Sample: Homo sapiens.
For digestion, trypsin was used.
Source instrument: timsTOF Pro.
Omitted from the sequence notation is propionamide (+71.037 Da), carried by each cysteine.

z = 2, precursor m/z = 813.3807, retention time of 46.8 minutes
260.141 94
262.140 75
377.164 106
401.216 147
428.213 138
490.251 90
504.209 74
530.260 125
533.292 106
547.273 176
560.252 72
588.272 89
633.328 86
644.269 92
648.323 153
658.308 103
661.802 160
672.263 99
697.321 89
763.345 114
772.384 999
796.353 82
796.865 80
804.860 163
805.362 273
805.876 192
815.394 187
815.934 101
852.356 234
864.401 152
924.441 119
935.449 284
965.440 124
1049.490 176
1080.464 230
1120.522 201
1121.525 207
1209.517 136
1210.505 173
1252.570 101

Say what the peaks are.
533.292 = y5; 648.323 = y6 +D; 763.345 = y7 +D; 864.401 = y8 +T; 965.440 = y9 +T; 1080.464 = y10 +D; 1209.517 = y11 +E; 661.802 = y12²⁺ +L; 804.860 = prec-NH3²⁺; 805.362 = prec-NH3²⁺ isotope

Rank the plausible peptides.
RFLEDTTDDGELSK
Chance of being right: 99%
Probable co-eluting peptide: LGDSMANYPQGLDDK, 2+, precursor 812.37. Ions: 262.140 = y2; 377.164 = y3; 490.251 = y4; 504.209 = b5; 547.273 = y5; 772.384 = y7; 852.356 = b8; 935.449 = y8; 1049.490 = y9; 1120.522 = y10